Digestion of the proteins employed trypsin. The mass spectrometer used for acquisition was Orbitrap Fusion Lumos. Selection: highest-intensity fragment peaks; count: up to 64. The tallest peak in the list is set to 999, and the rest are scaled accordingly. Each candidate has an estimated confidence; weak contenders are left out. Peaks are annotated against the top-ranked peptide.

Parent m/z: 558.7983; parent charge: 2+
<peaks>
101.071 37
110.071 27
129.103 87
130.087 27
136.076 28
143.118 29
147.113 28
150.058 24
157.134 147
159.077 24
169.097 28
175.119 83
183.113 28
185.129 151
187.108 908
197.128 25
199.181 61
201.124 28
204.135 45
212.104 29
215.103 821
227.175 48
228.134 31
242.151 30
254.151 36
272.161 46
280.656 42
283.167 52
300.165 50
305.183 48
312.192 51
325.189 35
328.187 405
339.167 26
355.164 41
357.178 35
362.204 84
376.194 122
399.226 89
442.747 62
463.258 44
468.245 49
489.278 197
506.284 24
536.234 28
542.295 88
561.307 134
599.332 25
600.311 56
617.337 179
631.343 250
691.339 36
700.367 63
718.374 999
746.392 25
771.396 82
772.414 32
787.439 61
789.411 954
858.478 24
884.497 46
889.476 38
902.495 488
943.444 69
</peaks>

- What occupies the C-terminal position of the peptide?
  K, that is, lysine.

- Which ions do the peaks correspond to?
  y1-H2O (129.103), y1-NH3 (130.087), y1 (147.113), int LA-CO (157.134), int AS (159.077), int AP (169.097), int LA (185.129), a2 (187.108), y2 (204.135), b2 (215.103), int LAS-H2O (254.151), int LAS (272.161), y6 2+ (280.656), y3 (305.183), b3 (328.187), int SAPT (357.178), y4 (362.204), b4 (399.226), y10-H2O 2+ (442.747), b5-H2O (468.245), y6-H2O (542.295), y7 (631.343), y8-H2O (700.367), y8 (718.374), y9-H2O (771.396), y9 (789.411), y10 (902.495)

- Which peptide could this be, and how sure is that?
  DVLASAPTGTGK
Match probability: 0.99
Close rivals: nothing close
Likely co-fragmented peptide: INSAKDDAAGLQISNR (3+), giving y1 (175.119), b2 (228.134), y3 (376.194), y4 (489.278), y5 (617.337), y7 (787.439), y8 (858.478), b10 (943.444)